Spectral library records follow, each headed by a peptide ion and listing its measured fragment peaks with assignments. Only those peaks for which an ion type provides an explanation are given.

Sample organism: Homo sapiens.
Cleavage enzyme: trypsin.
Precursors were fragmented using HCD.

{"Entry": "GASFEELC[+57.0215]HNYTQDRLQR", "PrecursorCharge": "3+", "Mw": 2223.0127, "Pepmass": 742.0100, "data": [[101.0714,37,"a(2)+"],[102.0556,23,"imm E"],[110.0715,63,"imm H"],[120.0809,100,"imm F"],[129.0659,55,"b(2)+"],[133.0427,9,"imm C(cam)"],[136.0754,39,"imm Y"],[158.0922,25,"y(1)-NH3+"],[175.1188,70,"y(1)+"],[198.0866,25,"b(3)-H2O+"],[216.0975,30,"b(3)+"],[242.1511,24,"int LQ"],[249.1233,10,"int FE-CO"],[277.1178,12,"int FE"],[416.2622,14,"y(3)+"],[572.3590,11,"y(4)+"],[665.8302,26,"y(10)++"],[745.8475,36,"y(11)++"],[802.3826,25,"y(12)++"],[857.8904,9,"y(13)-H2O++"],[866.9102,35,"y(13)++"],[922.9172,10,"y(14)-NH3++"],[931.4297,39,"y(14)++"],[996.4536,11,"y(15)-NH3++"],[1048.4926,10,"y(16)++"],[1176.5940,9,"y(9)-NH3+"]]}
Probability correct: 99%

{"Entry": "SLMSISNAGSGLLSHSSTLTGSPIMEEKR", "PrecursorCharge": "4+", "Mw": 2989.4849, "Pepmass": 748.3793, "data": [[173.1290,100,"a(2)+"],[175.1195,13,"y(1)+"],[186.0877,4,"int NA"],[191.0854,5,"int MS-CO"],[201.0711,4,"int MS-H2O"],[201.1239,68,"b(2)+"],[202.0830,16,"int SN"],[219.0804,12,"int MS"],[270.1453,5,"int SIS-H2O"],[273.1199,7,"int SNA"],[288.1556,5,"int SIS"],[303.2146,11,"y(2)+"],[314.1539,11,"b(3)-H2O+"],[332.1645,14,"b(3)+"],[401.1863,23,"b(4)-H2O+"],[419.1971,13,"b(4)+"],[432.2563,5,"y(3)+"],[451.7430,33,"y(7)++"],[495.2633,6,"y(8)++"],[514.2718,8,"b(5)-H2O+"],[523.7709,5,"y(9)++"],[561.3008,9,"y(4)+"],[574.2948,8,"y(10)++"],[692.3422,20,"y(5)+"],[729.7109,11,"y(21)+++"],[753.3830,7,"y(22)+++"],[768.3946,4,"y(14)++"],[791.4041,5,"y(23)+++"],[805.4228,9,"y(6)+"],[820.4157,22,"y(24)+++"],[836.9232,8,"y(15)++"],[858.1022,4,"y(25)+++"],[880.4391,13,"y(16)++"],[887.1185,4,"y(26)+++"],[902.4785,43,"y(7)+"],[936.9795,11,"y(17)++"],[989.5078,9,"y(8)+"],[1022.0329,13,"y(19)++"],[1046.5319,26,"y(9)+"],[1065.5498,13,"y(20)++"],[1085.0576,5,"y(21)-H2O++"],[1094.0621,38,"y(21)++"],[1129.5760,17,"y(22)++"],[1147.5813,24,"y(10)+"],[1186.6061,7,"y(23)++"],[1230.1233,18,"y(24)++"],[1260.6659,5,"y(11)+"],[1535.7740,5,"y(14)+"]]}
Probability correct: 99%